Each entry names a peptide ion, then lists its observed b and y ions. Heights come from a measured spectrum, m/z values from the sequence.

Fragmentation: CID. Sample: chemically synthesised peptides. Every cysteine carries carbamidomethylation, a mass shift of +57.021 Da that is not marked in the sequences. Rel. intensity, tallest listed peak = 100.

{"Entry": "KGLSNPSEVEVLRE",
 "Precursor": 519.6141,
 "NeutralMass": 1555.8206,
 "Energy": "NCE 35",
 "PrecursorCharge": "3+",
 "peak_list": [[148.060, 2, "y1"], [258.661, 3, "y4^2"], [299.208, 2, "b3"], [304.162, 12, "y2"], [342.687, 3, "b7^2"], [372.716, 9, "y6^2"], [407.209, 7, "b8^2"], [417.246, 22, "y3"], [437.237, 3, "y7^2"], [456.743, 14, "b9^2"], [480.753, 28, "y8^2"], [500.283, 5, "b5"], [516.314, 2, "y4"], [529.280, 2, "y9^2"], [570.798, 34, "b11^2"], [597.336, 2, "b6"], [627.340, 19, "b12^2"], [629.817, 1, "y11^2"], [645.357, 20, "y5"], [684.367, 3, "b7"], [705.391, 100, "b13^2"], [714.870, 6, "y13^2"], [744.425, 6, "y6"], [813.410, 13, "b8"], [873.468, 3, "y7"], [912.479, 4, "b9"], [960.500, 2, "y8"], [1041.521, 2, "b10"]]}

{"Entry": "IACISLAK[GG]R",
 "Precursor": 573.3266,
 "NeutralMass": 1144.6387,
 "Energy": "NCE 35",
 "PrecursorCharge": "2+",
 "peak_list": [[175.119, 12, "y1"], [185.128, 4, "b2"], [301.193, 1, "y4^2"], [345.159, 44, "b3"], [401.251, 4, "y6^2"], [417.257, 26, "y2"], [458.243, 16, "b4"], [481.266, 95, "y7^2"], [486.271, 6, "b8^2"], [488.294, 53, "y3"], [516.785, 55, "y8^2"], [545.275, 42, "b5"], [601.378, 27, "y4"], [658.359, 12, "b6"], [688.410, 100, "y5"], [729.396, 7, "b7"], [801.494, 40, "y6"], [961.525, 15, "y7"], [971.534, 11, "b8"], [1032.562, 2, "y8"]]}

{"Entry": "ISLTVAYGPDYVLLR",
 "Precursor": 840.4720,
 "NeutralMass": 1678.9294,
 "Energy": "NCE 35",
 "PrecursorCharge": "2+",
 "peak_list": [[401.287, 4, "y3"], [415.255, 1, "b4"], [500.355, 3, "y4"], [514.324, 4, "b5"], [548.295, 2, "y9^2"], [585.361, 4, "b6"], [633.348, 1, "y11^2"], [663.419, 2, "y5"], [683.872, 2, "y12^2"], [740.414, 4, "y13^2"], [748.424, 10, "b7"], [783.930, 1, "y14^2"], [805.445, 7, "b8"], [875.499, 37, "y7"], [932.520, 100, "y8"], [1017.525, 1, "b10"], [1095.583, 49, "y9"], [1166.620, 52, "y10"], [1180.589, 1, "b11"], [1265.689, 8, "y11"], [1279.657, 2, "b12"], [1366.737, 3, "y12"], [1505.825, 1, "b14"]]}

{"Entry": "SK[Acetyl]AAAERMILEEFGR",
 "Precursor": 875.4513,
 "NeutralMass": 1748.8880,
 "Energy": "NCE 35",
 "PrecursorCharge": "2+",
 "peak_list": [[258.145, 5, "b2"], [329.182, 22, "b3"], [378.704, 1, "b7^2"], [379.209, 71, "y3"], [400.219, 7, "b4"], [432.235, 2, "y7^2"], [444.224, 3, "b8^2"], [471.256, 5, "b5"], [500.766, 3, "b9^2"], [508.251, 74, "y4"], [557.308, 3, "b10^2"], [575.805, 90, "y9^2"], [600.299, 5, "b6"], [621.829, 8, "b11^2"], [637.294, 22, "y5"], [640.327, 6, "y10^2"], [675.845, 7, "y11^2"], [686.350, 6, "b12^2"], [711.364, 20, "y12^2"], [746.882, 17, "y13^2"], [750.378, 41, "y6"], [756.400, 27, "b7"], [759.885, 4, "b13^2"], [788.395, 2, "b14^2"], [831.935, 10, "y14^2"], [863.462, 29, "y7"], [887.440, 10, "b8"], [994.503, 52, "y8"], [1000.524, 38, "b9"], [1113.609, 38, "b10"], [1150.604, 8, "y9"], [1242.651, 100, "b11"], [1279.646, 3, "y10"], [1350.683, 1, "y11"], [1371.694, 96, "b12"], [1421.721, 3, "y12"], [1492.758, 2, "y13"], [1518.762, 10, "b13"], [1575.784, 22, "b14"]]}

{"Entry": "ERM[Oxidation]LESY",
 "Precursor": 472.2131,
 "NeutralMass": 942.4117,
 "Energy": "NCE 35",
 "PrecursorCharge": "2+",
 "peak_list": [[182.081, 100, "y1"], [269.113, 90, "y2"], [286.151, 6, "b2"], [338.160, 3, "b5^2"], [381.676, 40, "b6^2"], [398.156, 9, "y3"], [407.692, 7, "y6^2"], [433.186, 5, "b3"], [511.240, 2, "y4"], [546.270, 16, "b4"], [658.275, 20, "y5"], [675.313, 76, "b5"], [762.345, 59, "b6"], [814.376, 18, "y6"]]}

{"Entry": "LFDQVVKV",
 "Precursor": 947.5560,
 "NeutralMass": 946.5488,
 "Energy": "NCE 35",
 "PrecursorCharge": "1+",
 "peak_list": [[345.250, 8, "y3"], [376.187, 29, "b3"], [444.318, 8, "y4"], [504.245, 23, "b4"], [572.377, 30, "y5"], [603.314, 97, "b5"], [687.404, 17, "y6"], [702.382, 100, "b6"], [830.477, 19, "b7"], [834.472, 2, "y7"]]}

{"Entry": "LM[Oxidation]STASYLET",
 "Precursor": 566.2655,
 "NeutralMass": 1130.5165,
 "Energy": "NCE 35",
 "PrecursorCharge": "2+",
 "peak_list": [[249.108, 25, "y2"], [261.127, 12, "b2"], [362.192, 25, "y3"], [520.244, 50, "b5"], [525.255, 62, "y4"], [607.276, 75, "b6"], [612.288, 50, "y5"], [683.325, 12, "y6"], [770.339, 75, "b7"], [883.423, 75, "b8"], [1012.466, 100, "b9"]]}